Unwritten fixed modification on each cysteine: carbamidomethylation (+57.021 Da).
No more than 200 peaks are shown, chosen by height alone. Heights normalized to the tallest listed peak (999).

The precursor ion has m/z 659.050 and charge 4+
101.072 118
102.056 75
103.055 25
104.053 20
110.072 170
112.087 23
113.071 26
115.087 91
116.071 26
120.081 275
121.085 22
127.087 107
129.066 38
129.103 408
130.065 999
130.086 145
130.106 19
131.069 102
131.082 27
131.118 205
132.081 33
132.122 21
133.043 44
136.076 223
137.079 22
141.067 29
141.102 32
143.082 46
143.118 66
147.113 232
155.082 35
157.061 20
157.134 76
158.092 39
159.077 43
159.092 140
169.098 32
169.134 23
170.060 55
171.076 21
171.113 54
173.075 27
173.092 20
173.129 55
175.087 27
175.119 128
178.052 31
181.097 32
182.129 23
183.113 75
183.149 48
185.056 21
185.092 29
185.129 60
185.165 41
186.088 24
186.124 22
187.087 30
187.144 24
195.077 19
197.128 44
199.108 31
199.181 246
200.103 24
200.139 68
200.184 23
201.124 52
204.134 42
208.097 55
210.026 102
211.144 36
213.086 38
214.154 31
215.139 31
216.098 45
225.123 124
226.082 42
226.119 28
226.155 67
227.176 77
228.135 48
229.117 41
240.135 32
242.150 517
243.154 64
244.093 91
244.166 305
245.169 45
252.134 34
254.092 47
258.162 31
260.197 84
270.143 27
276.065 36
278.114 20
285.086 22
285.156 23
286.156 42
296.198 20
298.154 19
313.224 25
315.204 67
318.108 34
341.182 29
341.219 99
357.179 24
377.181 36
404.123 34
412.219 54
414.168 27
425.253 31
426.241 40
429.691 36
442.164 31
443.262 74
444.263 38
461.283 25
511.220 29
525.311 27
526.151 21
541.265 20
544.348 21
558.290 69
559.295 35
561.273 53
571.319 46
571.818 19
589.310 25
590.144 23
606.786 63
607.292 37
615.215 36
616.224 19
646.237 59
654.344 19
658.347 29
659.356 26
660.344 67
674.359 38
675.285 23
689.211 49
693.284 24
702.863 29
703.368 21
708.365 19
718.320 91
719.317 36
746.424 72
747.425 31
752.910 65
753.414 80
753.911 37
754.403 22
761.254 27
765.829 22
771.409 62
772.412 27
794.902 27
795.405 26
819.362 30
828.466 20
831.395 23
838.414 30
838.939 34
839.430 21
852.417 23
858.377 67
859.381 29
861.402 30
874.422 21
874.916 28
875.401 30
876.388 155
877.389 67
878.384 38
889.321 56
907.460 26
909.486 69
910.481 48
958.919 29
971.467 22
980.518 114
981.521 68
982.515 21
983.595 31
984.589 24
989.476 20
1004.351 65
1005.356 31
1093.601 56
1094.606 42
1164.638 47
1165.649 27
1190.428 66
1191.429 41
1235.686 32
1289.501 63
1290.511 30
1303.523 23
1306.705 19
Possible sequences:
* LQVWDQ(deam)DSGRDDDLLGTCDQAPK 0.85
Modifications: deamidation on Q6
Chemical formula: C109H169N31O43S
Monoisotopic mass: 2632.1711 Da
Matched intensity: 29%
Backbone bonds with an ion: 11 of 22
Species: Homo sapiens
Order not fixed by the main ion series: L1-Q2, W4-L14
Peak annotations: 147.113: y1 +K; 244.166: y2 +P; 315.204: y3 +A; 443.262: y4 +Q; 558.290: y5 +D; 718.320: y6 +C; 819.362: y7 +T; 876.388: y8 +G; 989.476: y9 +L; 242.150: b2 +LQ; 341.219: b3 +V; 129.103: y1-H2O; 130.086: y1-NH3; 226.155: y2-H2O; 425.253: y4-H2O; 426.241: y4-NH3; 541.265: y5-NH3; 858.377: y8-H2O; 429.691: y8-H2O++; 971.467: y9-H2O; 225.123: b2-NH3; 214.154: a2; 313.224: a3; 404.123: internal CDQ; 101.072: immonium Q; 112.087: immonium R-NH3; 133.043: immonium C(cam); 159.092: immonium W; 130.106: y1-H2O isotope; 243.154: b2 isotope; 245.169: y2 isotope; 444.263: y4 isotope; 559.295: y5 isotope; 719.317: y6 isotope; 859.381: y8-H2O isotope; 877.389: y8 isotope; 878.384: y8 2nd isotope

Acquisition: This one is from Homo sapiens. Experimental condition: material: peripheral blood mononuclear cells; treatment: inflammatory stimulation; extract: nuclear proteins; method: Q Exactive LC-MS/MS. Enzyme used for proteolysis: trypsin. Note that fragmentation was by HCD.